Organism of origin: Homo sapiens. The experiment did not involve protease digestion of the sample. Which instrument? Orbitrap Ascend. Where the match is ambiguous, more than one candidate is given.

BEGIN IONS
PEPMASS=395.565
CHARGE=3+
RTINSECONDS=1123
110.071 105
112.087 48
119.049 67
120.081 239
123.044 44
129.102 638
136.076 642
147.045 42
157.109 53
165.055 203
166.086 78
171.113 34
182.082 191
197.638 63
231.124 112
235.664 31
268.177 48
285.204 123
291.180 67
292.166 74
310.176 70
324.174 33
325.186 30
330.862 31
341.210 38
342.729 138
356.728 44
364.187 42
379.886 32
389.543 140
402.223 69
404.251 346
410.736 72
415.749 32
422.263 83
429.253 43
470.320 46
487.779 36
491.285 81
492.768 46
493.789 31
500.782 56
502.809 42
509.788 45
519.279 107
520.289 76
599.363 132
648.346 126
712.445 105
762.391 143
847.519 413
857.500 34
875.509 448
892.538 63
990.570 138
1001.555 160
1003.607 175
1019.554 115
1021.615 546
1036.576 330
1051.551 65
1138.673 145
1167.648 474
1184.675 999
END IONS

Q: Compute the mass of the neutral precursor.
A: It is 1183.673 Da, since (m/z − 1.00728) × 3 gives that value.

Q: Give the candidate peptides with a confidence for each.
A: GKRKEIYKY
Assignment confidence: near certain

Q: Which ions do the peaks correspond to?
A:
| m/z | ion |
|---|---|
| 112.087 | immonium R-NH3 |
| 136.076 | immonium Y |
| 182.082 | y_1 |
| 235.664 | b_4²⁺ |
| 291.180 | b_5-H2O²⁺ |
| 292.166 | y_2-H2O |
| 310.176 | y_2 |
| 356.728 | b_6²⁺ |
| 429.253 | b_7-H2O²⁺ |
| 470.320 | b_4 |
| 491.285 | y_7-H2O²⁺ |
| 493.789 | b_8-NH3²⁺ |
| 599.363 | b_5 |
| 712.445 | b_6 |
| 847.519 | a_7 |
| 857.500 | b_7-H2O |
| 875.509 | b_7 |
| 1003.607 | b_8 |
| 1184.675 | parent |
Looks chimeric with: RKHNQRPTF (3+, m/z 395.22): y_1 166.086, b_2 285.204, y_3 364.187, b_3 422.263, y_4 520.289, y_5 648.346, y_6 762.391